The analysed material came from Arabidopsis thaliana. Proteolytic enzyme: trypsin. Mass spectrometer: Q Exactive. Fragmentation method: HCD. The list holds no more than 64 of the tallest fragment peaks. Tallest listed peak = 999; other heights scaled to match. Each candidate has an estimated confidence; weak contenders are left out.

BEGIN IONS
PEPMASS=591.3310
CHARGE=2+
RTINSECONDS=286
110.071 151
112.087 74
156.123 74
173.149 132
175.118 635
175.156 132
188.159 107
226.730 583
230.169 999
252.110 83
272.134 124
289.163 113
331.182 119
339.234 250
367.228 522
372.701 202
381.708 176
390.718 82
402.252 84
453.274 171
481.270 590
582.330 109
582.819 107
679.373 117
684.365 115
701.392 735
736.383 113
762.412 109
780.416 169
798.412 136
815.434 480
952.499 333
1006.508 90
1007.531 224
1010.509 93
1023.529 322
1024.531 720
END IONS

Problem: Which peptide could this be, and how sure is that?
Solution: (+229.16)-HNPTTLNR
Certainty: near certain, 99%
Runners-up: none close

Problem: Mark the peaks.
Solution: whole tag at 230.169 | y6 at 701.392 | y1 at 175.118 | b2 at 481.270 | b1 at 367.228 | y7 at 815.434 | a1 at 339.234 | b7 at 1007.531 | b5-H2O(2+) at 381.708 | a2 at 453.274 | b5 at 780.416 | immonium H at 110.071 | y7-NH3 at 798.412 | y2-NH3 at 272.134 | b4-H2O(2+) at 331.182 | b4 at 679.373 | y6-NH3 at 684.365 | y2 at 289.163 | b5-H2O at 762.412 | parent-H2O(2+) at 582.330 | parent-NH3(2+) at 582.819 | b5(2+) at 390.718 | immonium R-NH3 at 112.087

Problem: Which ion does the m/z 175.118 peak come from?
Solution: m/z 175.118, ion y1, the last residue (R), charge 1+.

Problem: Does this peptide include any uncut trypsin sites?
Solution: The peptide contains none.

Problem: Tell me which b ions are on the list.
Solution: b1, b2, b4, b5 and b7.